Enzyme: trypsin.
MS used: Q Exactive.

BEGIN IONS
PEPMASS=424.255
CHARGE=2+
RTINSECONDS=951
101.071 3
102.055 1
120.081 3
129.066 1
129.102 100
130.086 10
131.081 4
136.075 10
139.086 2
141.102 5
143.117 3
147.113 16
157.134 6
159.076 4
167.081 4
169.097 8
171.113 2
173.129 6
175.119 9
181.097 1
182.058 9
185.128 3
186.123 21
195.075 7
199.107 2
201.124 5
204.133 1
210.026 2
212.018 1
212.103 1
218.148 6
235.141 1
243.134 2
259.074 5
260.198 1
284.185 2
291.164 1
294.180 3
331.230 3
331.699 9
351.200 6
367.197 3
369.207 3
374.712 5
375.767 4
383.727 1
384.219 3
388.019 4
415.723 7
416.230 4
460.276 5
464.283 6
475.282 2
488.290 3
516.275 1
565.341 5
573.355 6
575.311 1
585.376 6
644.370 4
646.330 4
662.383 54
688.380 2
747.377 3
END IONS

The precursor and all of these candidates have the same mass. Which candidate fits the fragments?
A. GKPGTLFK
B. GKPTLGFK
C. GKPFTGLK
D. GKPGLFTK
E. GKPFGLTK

It is B, GKPTLGFK. For the b and y ions, the match counts are 7 for A, 9 for B, 7 for C, 6 for D and 6 for E.

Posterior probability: 0.99
What each peak is: 120.081 is imm(F) | 129.102 is y(1)-H2O+ | 130.086 is y(1)-NH3+ | 147.113 is y(1)+ | 169.097 is b(2)-NH3+ | 186.123 is b(2)+ | 294.180 is y(2)+ | 331.699 is y(6)++ | 351.200 is y(3)+ | 367.197 is b(4)-NH3+ | 384.219 is b(4)+ | 464.283 is y(4)+ | 565.341 is y(5)+ | 644.370 is y(6)-H2O+ | 662.383 is y(6)+